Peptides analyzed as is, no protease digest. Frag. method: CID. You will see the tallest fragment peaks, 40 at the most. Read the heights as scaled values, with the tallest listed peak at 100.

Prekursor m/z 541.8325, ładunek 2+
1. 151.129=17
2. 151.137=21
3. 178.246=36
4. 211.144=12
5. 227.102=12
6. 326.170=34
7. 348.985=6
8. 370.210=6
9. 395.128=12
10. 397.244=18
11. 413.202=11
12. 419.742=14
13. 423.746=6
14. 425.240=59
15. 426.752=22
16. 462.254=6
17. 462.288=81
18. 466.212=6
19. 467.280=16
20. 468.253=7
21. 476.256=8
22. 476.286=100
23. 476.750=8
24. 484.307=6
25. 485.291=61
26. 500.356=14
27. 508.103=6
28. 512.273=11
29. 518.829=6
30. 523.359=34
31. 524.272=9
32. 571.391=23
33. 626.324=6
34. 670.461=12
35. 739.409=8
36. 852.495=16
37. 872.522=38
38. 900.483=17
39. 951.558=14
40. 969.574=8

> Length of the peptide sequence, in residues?
10 residues in total.

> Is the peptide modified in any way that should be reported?
No.

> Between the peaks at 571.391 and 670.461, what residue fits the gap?
A gap of 99.070 fits valine (V), residue mass 99.068.

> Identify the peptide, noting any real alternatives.
LPSDVARLVL (prob. 0.99)

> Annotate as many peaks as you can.
211.144  b2
370.210  b7 2+
413.202  b4
426.752  b8 2+
467.280  b9-H2O 2+
476.286  b9 2+
485.291  y9 2+
500.356  y4
512.273  b5
571.391  y5
626.324  internal-PSDVAR
670.461  y6
739.409  b7
852.495  b8
872.522  y8
951.558  b9
969.574  y9